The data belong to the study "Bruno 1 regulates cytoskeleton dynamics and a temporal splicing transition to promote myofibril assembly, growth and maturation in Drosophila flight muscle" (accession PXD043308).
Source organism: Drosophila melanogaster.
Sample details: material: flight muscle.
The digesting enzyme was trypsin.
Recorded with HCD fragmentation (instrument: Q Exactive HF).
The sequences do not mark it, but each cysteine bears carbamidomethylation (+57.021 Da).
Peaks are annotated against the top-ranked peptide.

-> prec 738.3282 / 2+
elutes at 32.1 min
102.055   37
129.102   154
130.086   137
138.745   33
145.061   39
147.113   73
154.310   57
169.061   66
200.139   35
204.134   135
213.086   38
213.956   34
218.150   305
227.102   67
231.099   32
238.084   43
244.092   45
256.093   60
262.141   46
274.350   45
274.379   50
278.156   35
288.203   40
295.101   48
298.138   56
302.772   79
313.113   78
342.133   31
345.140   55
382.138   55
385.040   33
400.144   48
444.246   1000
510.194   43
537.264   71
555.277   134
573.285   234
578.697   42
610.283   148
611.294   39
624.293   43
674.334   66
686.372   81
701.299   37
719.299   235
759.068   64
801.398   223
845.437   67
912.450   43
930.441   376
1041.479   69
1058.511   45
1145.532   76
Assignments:
y1: 147.113
y2: 218.150
y4: 444.246
y5: 573.285
y6: 686.372
y7: 801.398
y8: 930.441
y10: 1145.532
y1-18: 129.102
y1-17: 130.086
y2-18: 200.139
y5-18: 555.277
y9-17: 1041.479
b2-18: 169.061
b3-18: 256.093
b4-18: 313.113
b5-18: 400.144
a1: 102.055
int. GS: 145.061
int. EP: 227.102
int. PEA: 298.138
int. SQE: 345.140
Rank 1: EGSGSQEDIEPEAK 99%
Molecular formula: C59H94N16O28; Theoretical neutral mass: 1474.6423 Da; Intensity explained: 65%; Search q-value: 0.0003